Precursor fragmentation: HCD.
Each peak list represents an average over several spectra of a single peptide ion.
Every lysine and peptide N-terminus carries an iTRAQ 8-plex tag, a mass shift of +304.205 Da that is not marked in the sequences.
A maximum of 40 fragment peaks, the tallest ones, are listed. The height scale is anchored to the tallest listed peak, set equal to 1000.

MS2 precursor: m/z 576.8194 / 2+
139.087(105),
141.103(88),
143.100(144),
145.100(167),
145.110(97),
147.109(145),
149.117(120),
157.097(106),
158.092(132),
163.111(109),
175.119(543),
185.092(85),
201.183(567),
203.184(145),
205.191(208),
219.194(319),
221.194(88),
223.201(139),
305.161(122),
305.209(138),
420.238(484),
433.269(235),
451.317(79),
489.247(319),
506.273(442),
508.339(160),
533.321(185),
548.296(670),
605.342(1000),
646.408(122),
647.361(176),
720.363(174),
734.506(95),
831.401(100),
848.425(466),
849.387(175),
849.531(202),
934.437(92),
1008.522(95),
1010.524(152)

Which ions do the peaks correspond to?
605.342: y5; 548.296: b2; 175.119: y1; 506.273: y4; 489.247: y4-NH3; 433.269: b1; 647.361: b3; 720.363: y6; 305.209: whole tag; 158.092: y1-NH3; 305.161: y2-NH3; 157.097: int PS-CO; 185.092: int PS

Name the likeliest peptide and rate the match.
QDVPSFR, probability 98%

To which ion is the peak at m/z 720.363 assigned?
Peak m/z 720.363 -> y6: the last 6 residues (DVPSFR), charge 1+.